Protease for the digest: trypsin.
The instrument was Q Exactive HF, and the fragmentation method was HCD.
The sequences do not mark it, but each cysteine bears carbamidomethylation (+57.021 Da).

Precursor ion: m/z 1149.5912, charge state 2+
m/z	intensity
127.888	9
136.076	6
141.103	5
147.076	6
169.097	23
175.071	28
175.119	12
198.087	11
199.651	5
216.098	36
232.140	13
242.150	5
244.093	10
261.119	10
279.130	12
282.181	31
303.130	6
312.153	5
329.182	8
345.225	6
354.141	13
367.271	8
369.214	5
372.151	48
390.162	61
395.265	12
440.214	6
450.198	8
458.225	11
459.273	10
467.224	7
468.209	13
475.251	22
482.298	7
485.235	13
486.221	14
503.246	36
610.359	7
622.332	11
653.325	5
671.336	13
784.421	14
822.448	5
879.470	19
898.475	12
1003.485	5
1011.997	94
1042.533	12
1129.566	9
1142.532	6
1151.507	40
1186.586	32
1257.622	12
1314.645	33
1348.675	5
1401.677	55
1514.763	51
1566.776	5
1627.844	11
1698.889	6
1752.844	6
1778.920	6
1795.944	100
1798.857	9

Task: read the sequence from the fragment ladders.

The precursor sits at m/z 1149.5912 with charge 2+, so the neutral mass is 2297.168 Da.

y series, C-terminal residue first, counted from water plus a proton (19.018):
y1 175.119: +156.101 = R
y2 232.140: +57.021 = G
y3 345.225: +113.085 = L/I
y5 622.332: +277.107 = a mass that would fit N + Y
y7 822.448: +200.116 = a mass that would fit L/I + S, or T + V
y8 879.470: +57.022 = G
y9 1042.533: +163.063 = Y
y10 1129.566: +87.033 = S
y11 1186.586: +57.020 = G
y12 1257.622: +71.036 = A
y13 1314.645: +57.023 = G
y14 1401.677: +87.032 = S
y15 1514.763: +113.086 = L/I
y16 1627.844: +113.081 = L/I
y17 1698.889: +71.045 = A
y18 1795.944: +97.055 = P
Subtract the last y ion from the whole peptide (MH+): 502.23 = a gap, left open

Beginning at a proton (1.007), read the b ions from the N-terminus:
b2 175.071: +174.064 = tentatively S + S
b4 390.162: +215.091 = a mass that would fit N + T, or Q + S
b5 503.246: +113.084 = L/I
b7 671.336: +168.090 = a mass that would fit A + P
b8 784.421: +113.085 = L/I

Partial sequence: [174.064][215.091]LPALLSGAGSYG[200.116][277.107]LGR. Mass does not tell L from I, so L stands for either.

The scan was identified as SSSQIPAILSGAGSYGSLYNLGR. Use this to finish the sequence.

174.064 = SS (calculated 174.064)
215.091 = SQ (calculated 215.091)
200.116 = SL (calculated 200.116)
277.107 = YN (calculated 277.106)
Calculated mass 2297.165 Da; observed 2297.168 Da.

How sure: secure
Fragment annotation:
- 175.119: y1
- 232.140: y2
- 345.225: y3
- 622.332: y5
- 822.448: y7
- 879.470: y8
- 1042.533: y9
- 1129.566: y10
- 1186.586: y11
- 1257.622: y12
- 1314.645: y13
- 1401.677: y14
- 1514.763: y15
- 1627.844: y16
- 1698.889: y17
- 1795.944: y18
- 898.475: y18^2
- 175.071: b2
- 390.162: b4
- 503.246: b5
- 671.336: b7
- 784.421: b8
- 1778.920: y18-NH3
- 244.093: b3-H2O
- 372.151: b4-H2O
- 485.235: b5-H2O
- 486.221: b5-NH3
- 653.325: b7-H2O
- 147.076: a2
- 475.251: a5
- 141.103: internal-PA-CO
- 169.097: internal-PA
- 198.087: internal-SQ-H2O
- 216.098: internal-SQ
- 242.150: internal-QI
- 282.181: internal-IPA
- 303.130: internal-SSQ
- 329.182: internal-SQI
- 395.265: internal-IPAI
- 482.298: internal-PAILS
- 136.076: immonium Y